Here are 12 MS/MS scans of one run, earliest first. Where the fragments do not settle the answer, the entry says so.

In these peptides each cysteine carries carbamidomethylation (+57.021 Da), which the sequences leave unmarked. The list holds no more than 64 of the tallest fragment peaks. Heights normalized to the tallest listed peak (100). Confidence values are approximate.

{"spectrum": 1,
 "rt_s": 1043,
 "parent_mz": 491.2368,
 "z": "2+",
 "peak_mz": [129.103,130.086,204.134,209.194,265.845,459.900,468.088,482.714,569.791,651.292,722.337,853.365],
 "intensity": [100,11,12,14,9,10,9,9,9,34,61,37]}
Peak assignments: 204.134 y_2, 651.292 y_7, 722.337 y_8, 853.365 y_9, 129.103 y_1-H2O, 130.086 y_1-NH3
Proposed peptides:
#1 KMASSSGEGK, 90%
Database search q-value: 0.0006 | Observed mass: 980.459 Da

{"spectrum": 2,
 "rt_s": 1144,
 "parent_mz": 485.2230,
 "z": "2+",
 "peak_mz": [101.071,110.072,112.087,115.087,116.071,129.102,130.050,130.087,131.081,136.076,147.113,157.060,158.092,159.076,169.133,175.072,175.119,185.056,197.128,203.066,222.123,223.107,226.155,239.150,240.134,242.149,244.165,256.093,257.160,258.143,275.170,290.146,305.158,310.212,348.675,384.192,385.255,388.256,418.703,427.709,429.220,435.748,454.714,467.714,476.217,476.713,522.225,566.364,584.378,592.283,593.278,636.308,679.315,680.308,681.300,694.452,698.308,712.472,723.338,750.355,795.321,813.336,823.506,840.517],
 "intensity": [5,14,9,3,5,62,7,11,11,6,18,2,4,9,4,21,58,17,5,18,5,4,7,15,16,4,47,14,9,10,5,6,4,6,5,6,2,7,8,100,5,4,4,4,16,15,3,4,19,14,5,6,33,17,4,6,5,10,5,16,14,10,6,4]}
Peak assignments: 175.119 y_1, 290.146 y_2, 305.158 y_4++, 348.675 y_5++, 384.192 y_6++, 427.709 y_7++, 203.066 b_2, 795.321 b_7, 158.092 y_1-NH3, 429.220 y_3-NH3, 592.283 y_4-NH3, 679.315 y_5-NH3, 750.355 y_6-NH3, 418.703 y_7-H2O++, 185.056 b_2-H2O, 256.093 b_3-H2O, 175.072 a_2, 476.217 precursor-H2O++, 476.713 precursor-NH3++, 131.081 int SA-CO, 159.076 int SA, 112.087 immonium R-NH3, 136.076 immonium Y
Proposed peptides:
#1 DSASYRDR, 99%
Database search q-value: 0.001 | Observed mass: 968.431 Da

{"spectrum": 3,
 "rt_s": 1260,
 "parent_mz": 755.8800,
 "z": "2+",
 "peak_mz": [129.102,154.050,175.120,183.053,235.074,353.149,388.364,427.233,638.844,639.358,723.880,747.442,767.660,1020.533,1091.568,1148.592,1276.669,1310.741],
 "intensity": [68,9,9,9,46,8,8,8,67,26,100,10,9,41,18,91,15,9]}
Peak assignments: 175.120 y_1, 747.442 y_6, 1020.533 y_9, 1091.568 y_10, 1148.592 y_11, 1276.669 y_12, 638.844 y_12++, 235.074 b_2, 427.233 b_5-CH4SO, 723.880 precursor-CH4SO++
Proposed peptides:
#1 SM[+15.9949]KGAGTDEKTLTR, 90%
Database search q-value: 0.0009 | Observed mass: 1509.745 Da

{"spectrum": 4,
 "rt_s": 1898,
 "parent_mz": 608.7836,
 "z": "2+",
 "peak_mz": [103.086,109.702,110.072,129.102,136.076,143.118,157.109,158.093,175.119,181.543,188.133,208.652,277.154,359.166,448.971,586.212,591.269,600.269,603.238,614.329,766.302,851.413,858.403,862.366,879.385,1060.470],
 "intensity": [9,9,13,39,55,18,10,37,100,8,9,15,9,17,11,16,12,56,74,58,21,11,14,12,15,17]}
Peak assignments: 175.119 y_1, 614.329 y_4, 858.403 y_6, 1060.470 y_8, 359.166 b_3, 603.238 b_5, 766.302 b_6, 879.385 b_7, 157.109 y_1-H2O, 158.093 y_1-NH3, 586.212 b_5-NH3, 862.366 b_7-NH3, 600.269 precursor-NH3++, 277.154 int YL, 136.076 immonium Y
Proposed peptides:
#1 RSDEDYLYR, 99%
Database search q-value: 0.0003 | Observed mass: 1215.553 Da

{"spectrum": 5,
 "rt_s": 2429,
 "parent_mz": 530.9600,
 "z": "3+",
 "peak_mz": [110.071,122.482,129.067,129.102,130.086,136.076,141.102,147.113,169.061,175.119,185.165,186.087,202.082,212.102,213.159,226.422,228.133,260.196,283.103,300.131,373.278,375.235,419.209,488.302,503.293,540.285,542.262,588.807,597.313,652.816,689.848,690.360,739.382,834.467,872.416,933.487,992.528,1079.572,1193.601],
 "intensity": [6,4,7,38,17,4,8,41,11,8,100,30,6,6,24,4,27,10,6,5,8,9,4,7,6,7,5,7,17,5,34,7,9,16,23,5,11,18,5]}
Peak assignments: 147.113 y_1, 260.196 y_2, 373.278 y_3, 488.302 y_4, 834.467 y_7, 992.528 y_9, 1079.572 y_10, 540.285 y_10++, 1193.601 y_11, 597.313 y_11++, 689.848 y_13++, 739.382 y_14++, 213.159 b_2, 129.102 y_1-H2O, 130.086 y_1-NH3, 588.807 y_11-NH3++, 652.816 y_12-NH3++, 185.165 a_2, 186.087 int GQ, 202.082 int NS
Proposed peptides:
#1 IVGQNSGTSMKDLLK, 90%
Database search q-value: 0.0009 | Observed mass: 1589.858 Da

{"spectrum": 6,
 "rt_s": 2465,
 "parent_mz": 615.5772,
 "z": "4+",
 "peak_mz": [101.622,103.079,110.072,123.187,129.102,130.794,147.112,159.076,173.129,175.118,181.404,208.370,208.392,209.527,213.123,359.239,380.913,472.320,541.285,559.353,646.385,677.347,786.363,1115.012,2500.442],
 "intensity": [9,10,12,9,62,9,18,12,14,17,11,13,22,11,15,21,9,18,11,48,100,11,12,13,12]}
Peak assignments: 175.118 y_1, 359.239 y_3, 472.320 y_4, 559.353 y_5, 646.385 y_6, 159.076 b_2
Proposed peptides:
#1 GTPEKANEPVKTETMTVSSLAIR, 90%
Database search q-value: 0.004 | Observed mass: 2458.280 Da

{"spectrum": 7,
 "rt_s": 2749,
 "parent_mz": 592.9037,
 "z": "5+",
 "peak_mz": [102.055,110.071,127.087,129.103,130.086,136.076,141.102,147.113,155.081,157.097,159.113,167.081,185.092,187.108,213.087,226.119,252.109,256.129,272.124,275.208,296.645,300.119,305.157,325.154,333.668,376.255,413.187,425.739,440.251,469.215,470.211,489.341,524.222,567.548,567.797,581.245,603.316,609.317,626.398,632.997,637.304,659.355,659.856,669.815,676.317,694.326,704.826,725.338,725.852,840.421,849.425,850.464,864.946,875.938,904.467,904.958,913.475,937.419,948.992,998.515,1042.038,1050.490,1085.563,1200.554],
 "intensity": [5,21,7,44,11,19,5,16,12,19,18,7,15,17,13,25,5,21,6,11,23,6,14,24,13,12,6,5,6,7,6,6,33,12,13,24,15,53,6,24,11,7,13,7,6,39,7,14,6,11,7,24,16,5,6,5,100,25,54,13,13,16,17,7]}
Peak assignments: 147.113 y_1, 275.208 y_2, 376.255 y_3, 489.341 y_4, 626.398 y_5, 864.946 y_14++, 913.475 y_15++, 609.317 y_15+++, 948.992 y_16++, 632.997 y_16+++, 998.515 y_17++, 1042.038 y_18++, 1085.563 y_19++, 252.109 b_3, 524.222 b_6, 637.304 b_7, 694.326 b_8, 129.103 y_1-H2O, 130.086 y_1-NH3, 904.467 y_15-H2O++, 904.958 y_15-NH3++, 676.317 b_8-H2O, 725.338 b_16-NH3++, 127.087 int GP-CO, 155.081 int GP, 157.097 int PS-CO, 159.113 int SV-CO, 167.081 int PS-H2O, 185.092 int PS, 187.108 int SV, 256.129 int APS, 272.124 int PSS, 102.055 immonium E, 110.071 immonium H
Proposed peptides:
#1 GGHSGQLGPSSVAPSFRPEDELEHLTKK, 99%
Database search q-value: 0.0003 | Observed mass: 2959.482 Da

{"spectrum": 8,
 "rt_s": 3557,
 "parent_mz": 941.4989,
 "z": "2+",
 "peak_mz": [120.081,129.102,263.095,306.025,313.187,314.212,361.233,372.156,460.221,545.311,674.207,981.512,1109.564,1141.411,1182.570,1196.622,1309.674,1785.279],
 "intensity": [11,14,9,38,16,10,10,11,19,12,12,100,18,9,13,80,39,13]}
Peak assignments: 981.512 y_8, 1109.564 y_9, 1196.622 y_10, 1309.674 y_11, 313.187 b_3, 460.221 b_4, 120.081 immonium F
Proposed peptides:
#1 ALQM[+15.9949]LLSQPVTYQAFR, 90%
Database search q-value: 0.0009 | Observed mass: 1880.983 Da

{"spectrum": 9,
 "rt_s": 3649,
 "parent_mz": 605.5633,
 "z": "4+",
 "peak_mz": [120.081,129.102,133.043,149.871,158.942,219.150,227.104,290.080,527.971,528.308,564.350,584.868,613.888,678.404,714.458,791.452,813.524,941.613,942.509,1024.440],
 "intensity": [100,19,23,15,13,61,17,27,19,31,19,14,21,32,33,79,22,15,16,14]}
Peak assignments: 714.458 y_6, 813.524 y_7, 941.613 y_8, 564.350 y_10++, 613.888 y_11++, 678.404 y_12++, 791.452 y_14++, 527.971 y_14+++, 942.509 y_18++, 219.150 a_2, 227.104 int PE, 290.080 int CE, 120.081 immonium F, 133.043 immonium C(cam), 528.308 y_14+++ iso1
Proposed peptides:
#1 VFCESGASPEEVADKVLNAIKR, 90%
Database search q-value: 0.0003 | Observed mass: 2418.224 Da

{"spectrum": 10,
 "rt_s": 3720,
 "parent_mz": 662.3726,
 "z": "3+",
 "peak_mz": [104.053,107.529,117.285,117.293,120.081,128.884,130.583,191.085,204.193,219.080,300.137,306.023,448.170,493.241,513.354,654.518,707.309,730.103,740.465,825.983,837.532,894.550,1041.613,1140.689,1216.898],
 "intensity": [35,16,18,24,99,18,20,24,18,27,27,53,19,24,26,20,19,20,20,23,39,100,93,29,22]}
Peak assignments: 513.354 y_4, 740.465 y_6, 837.532 y_7, 894.550 y_8, 1041.613 y_9, 1140.689 y_10, 219.080 b_2, 825.983 y_15-NH3++, 300.137 b_3-H2O, 191.085 a_2, 104.053 immonium M, 120.081 immonium F
Proposed peptides:
#1 MSVQNLATVFGPNILRPK, 90%
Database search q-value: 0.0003 | Observed mass: 1984.096 Da

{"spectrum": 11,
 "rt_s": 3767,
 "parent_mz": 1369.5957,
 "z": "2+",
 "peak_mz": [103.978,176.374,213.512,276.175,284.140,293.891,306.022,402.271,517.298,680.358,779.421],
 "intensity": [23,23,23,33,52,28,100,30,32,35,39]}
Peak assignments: 402.271 y_4, 517.298 y_5, 680.358 y_6, 779.421 y_7
Proposed peptides:
#1 VADPWGGSYM[+15.9949]M[+15.9949]ECLTNDVYDAALK, 60%
Observed mass: 2737.177 Da

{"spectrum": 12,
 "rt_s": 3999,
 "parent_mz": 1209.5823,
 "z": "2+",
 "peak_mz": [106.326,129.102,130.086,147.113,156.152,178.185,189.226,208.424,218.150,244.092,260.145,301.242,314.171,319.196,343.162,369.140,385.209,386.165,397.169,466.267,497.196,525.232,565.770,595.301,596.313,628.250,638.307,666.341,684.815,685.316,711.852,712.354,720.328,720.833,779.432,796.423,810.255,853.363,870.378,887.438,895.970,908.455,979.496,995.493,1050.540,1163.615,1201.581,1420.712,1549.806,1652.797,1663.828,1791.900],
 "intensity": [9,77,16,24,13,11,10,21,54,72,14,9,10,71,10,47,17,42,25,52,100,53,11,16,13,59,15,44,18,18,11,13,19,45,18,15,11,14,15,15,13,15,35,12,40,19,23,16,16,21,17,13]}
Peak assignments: 147.113 y_1, 218.150 y_2, 319.196 y_3, 466.267 y_4, 595.301 y_5, 666.341 y_6, 779.432 y_7, 908.455 y_8, 979.496 y_9, 1050.540 y_10, 1163.615 y_11, 1420.712 y_13, 895.970 y_16++, 369.140 b_4, 497.196 b_5, 628.250 b_6, 870.378 b_8, 684.815 b_12++, 720.328 b_13++, 129.102 y_1-H2O, 130.086 y_1-NH3, 887.438 y_16-NH3++, 853.363 b_8-NH3, 244.092 int DQ, 314.171 int AEL, 385.209 int LAAE, 386.165 int QEQ, 685.316 b_12++ iso1
Proposed peptides:
#1 [-17.0265]-QAADQMKNQEQLAAELAEFTAK, 99%
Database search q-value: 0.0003 | Observed mass: 2417.150 Da

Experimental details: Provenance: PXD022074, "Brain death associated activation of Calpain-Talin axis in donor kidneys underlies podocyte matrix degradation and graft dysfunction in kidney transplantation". Sampled organism(s): Homo sapiens. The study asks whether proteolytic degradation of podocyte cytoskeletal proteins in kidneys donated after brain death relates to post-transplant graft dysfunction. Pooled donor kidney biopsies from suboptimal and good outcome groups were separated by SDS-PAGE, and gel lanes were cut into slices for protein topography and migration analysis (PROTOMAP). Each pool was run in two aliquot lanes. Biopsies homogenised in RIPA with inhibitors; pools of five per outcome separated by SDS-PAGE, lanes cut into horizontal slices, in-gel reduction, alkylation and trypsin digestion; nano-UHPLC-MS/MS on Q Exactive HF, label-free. Experimental condition: run type: fraction series; material: kidney cortex biopsy, pooled; fraction: gel slice 10. The peptides result from digestion with trypsin. The measurements were made on Q Exactive HF.